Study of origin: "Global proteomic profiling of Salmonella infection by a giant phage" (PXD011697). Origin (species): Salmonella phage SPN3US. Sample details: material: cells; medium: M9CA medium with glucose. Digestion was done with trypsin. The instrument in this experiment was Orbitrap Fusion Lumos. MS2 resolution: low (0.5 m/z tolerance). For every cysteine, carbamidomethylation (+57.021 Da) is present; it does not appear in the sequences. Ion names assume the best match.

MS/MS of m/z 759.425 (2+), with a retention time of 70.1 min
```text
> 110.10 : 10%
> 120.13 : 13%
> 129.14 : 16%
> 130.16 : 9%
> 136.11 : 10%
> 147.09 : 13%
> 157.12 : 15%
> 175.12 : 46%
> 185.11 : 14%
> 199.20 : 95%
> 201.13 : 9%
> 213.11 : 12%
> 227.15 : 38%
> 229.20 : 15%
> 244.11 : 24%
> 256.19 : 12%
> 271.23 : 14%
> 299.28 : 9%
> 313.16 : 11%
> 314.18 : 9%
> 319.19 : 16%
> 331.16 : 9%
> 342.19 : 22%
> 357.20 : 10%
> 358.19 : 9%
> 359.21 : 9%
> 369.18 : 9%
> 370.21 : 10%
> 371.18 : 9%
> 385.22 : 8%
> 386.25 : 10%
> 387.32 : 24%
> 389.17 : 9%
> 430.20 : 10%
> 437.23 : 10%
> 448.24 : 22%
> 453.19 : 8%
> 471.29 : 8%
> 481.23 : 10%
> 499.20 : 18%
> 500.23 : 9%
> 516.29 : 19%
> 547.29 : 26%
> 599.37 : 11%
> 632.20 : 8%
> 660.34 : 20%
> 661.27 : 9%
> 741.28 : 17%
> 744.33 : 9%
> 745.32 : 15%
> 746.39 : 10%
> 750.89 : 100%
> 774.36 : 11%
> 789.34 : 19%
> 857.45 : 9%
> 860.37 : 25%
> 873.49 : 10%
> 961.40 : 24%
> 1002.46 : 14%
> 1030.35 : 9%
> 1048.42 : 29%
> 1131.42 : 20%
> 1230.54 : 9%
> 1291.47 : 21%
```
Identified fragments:
175.12 → y1 +R
387.32 → y3 +VI
516.29 → y4 +E
744.33 → y6 +VE
857.45 → y7 +L
313.16 → b3 +RGV
370.21 → b4 +G
774.36 → b7 +QYL
873.49 → b8 +V
1002.46 → b9 +E
1131.42 → b10 +E
1230.54 → b11 +V
157.12 → y1-H2O
271.23 → y2-NH3
369.18 → y3-H2O
499.20 → y4-NH3
481.23 → b5-NH3
129.14 → a1
342.19 → a4
136.11 → immonium Y
Possible identities: {"RGVGQYLVEEVIR": 0.99}
Theoretical neutral mass: 1516.8362 Da
Intensity explained: 28%
Cleavages seen: 9 of 12
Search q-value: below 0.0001
Observed mass: 1516.835 Da
Residues whose order the peaks leave open: R1-V3, Q5-Y6